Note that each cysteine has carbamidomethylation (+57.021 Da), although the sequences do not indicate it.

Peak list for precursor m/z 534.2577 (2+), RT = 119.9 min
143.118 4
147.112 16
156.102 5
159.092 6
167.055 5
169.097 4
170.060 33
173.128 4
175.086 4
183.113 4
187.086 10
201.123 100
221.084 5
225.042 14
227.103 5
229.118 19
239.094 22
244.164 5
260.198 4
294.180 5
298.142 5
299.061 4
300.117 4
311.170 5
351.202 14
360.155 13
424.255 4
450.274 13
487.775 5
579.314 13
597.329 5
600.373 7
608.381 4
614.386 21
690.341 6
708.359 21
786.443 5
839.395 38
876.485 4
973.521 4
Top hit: DIMEEVGFK
ID confidence: confident, 99%
Modified residues: none
Theoretical neutral mass: 1066.5005 Da
Mass error: +0.3 ppm
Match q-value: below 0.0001
Neutral mass: 1066.501 Da
Order not shown by the fragments: D1-I2
Explained peaks: 147.112 [y1]; 201.123 [a2]; 229.118 [b2]; 294.180 [y2]; 351.202 [y3]; 360.155 [b3]; 450.274 [y4]; 579.314 [y5]; 690.341 [y6-H2O]; 708.359 [y6]; 839.395 [y7]

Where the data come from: Conditions of this sample: organism: Bdellovibrio bacteriovorus; material: cells; extract: whole cell extract; method: Q Exactive, HCD, 120 min gradient. Protein cleavage by trypsin. Peptides were fragmented with HCD.